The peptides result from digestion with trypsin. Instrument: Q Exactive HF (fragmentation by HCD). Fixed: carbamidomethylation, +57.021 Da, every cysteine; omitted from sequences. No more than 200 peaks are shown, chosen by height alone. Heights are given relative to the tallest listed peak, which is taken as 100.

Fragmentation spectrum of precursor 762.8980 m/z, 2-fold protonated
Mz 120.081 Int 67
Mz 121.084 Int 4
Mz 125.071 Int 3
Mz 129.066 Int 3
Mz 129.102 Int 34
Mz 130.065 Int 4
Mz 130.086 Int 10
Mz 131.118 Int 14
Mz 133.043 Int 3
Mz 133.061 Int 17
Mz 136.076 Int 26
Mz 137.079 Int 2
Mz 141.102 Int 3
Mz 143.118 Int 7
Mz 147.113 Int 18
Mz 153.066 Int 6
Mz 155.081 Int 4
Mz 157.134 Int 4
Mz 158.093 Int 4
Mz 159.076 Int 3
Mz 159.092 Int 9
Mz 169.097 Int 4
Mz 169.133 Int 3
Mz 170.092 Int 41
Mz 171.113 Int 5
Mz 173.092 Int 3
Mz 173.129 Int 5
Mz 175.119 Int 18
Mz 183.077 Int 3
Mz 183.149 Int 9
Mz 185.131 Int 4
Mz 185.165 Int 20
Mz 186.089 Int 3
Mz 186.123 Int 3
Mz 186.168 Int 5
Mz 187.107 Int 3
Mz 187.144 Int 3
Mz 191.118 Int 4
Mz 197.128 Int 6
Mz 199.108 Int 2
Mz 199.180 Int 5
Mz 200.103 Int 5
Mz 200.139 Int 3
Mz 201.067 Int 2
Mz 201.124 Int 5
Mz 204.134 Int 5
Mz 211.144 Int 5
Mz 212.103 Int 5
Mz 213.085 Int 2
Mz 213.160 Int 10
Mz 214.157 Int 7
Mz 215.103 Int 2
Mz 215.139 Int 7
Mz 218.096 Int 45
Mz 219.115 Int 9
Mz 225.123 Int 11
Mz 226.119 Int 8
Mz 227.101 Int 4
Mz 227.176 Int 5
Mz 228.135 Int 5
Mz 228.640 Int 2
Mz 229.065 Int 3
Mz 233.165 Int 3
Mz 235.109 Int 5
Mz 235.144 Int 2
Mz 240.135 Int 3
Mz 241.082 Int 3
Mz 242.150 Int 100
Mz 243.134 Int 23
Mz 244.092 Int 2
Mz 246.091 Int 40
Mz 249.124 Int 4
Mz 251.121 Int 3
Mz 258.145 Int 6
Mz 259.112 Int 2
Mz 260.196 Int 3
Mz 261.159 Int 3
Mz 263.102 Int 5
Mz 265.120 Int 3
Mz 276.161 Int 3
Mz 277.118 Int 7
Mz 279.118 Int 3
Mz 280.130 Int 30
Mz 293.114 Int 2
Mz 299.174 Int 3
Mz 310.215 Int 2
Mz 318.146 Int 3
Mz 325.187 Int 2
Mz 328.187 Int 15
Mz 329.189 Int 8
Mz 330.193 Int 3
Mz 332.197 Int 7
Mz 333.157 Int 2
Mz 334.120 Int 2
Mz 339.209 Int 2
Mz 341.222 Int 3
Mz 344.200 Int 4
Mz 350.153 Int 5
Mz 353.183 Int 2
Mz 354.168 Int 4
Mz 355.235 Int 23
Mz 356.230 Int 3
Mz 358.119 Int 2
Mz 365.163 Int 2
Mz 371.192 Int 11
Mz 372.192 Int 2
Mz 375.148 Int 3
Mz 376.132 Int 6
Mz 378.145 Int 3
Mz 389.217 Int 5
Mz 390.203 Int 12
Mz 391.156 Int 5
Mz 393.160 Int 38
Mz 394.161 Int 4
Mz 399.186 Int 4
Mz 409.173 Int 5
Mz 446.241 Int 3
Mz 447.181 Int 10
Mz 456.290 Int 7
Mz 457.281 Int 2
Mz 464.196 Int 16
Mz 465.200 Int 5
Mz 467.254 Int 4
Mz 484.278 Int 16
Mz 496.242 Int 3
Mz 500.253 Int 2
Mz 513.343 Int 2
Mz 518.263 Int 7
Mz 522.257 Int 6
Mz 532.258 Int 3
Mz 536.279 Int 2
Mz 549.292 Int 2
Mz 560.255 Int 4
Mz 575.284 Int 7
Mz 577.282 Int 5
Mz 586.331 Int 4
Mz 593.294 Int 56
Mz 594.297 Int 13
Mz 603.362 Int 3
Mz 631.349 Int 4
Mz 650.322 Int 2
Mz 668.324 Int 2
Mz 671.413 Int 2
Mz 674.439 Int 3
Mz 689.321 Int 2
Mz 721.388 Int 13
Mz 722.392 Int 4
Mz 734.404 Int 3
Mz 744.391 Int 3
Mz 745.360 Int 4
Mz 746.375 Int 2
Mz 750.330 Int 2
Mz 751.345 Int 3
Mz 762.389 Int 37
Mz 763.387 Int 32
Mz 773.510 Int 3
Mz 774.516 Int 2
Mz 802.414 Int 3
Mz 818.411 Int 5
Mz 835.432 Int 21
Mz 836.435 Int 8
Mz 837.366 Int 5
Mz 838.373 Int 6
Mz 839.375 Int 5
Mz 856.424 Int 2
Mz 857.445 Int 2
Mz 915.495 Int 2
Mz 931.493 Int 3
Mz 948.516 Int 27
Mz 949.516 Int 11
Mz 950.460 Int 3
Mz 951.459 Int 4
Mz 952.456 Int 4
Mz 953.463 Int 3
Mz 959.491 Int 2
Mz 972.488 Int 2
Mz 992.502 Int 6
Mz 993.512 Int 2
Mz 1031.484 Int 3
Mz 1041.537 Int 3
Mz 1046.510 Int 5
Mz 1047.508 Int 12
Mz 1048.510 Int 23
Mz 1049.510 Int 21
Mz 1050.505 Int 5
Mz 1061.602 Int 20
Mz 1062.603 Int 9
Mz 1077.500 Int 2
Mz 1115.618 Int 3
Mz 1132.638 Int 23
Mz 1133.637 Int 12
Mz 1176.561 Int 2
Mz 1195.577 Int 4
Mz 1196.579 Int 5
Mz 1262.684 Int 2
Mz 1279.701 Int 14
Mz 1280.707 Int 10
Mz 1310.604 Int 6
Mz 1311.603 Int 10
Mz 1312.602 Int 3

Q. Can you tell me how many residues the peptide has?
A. 13 residues in total.

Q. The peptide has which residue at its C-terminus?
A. It is lysine (K).

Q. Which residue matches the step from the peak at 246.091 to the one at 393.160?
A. The gap comes to 147.069. The residue that fits is phenylalanine (F), residue mass 147.068.

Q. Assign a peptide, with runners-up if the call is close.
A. NMFALLNKPGYEK [99%]

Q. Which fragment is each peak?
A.
120.081 F immonium
121.084 F immonium isotope
129.102 y1-H2O
130.086 y1-NH3
136.076 Y immonium
137.079 Y immonium isotope
147.113 y1
218.096 a2
229.065 b2-NH3
246.091 b2
258.145 y2-H2O
318.146 int PGY
332.197 int FAL
341.222 int LLN
350.153 int MFA
356.230 int LNK
365.163 a3
375.148 b3-H2O
376.132 b3-NH3
393.160 b3
394.161 b3 isotope
446.241 int KPGY
464.196 b4
465.200 b4 isotope
496.242 y4
560.255 b5-NH3
575.284 y5-H2O
577.282 b5
593.294 y5
594.297 y5 isotope
631.349 y11-H2O 2+
721.388 y6
722.392 y6 isotope
818.411 y7-NH3
835.432 y7
836.435 y7 isotope
931.493 y8-NH3
948.516 y8
949.516 y8 isotope
1061.602 y9
1062.603 y9 isotope
1115.618 y10-NH3
1132.638 y10
1133.637 y10 isotope
1262.684 y11-NH3
1279.701 y11
1280.707 y11 isotope

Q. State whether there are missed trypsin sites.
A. No, none.

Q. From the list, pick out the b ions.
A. b2, b3, b4 and b5.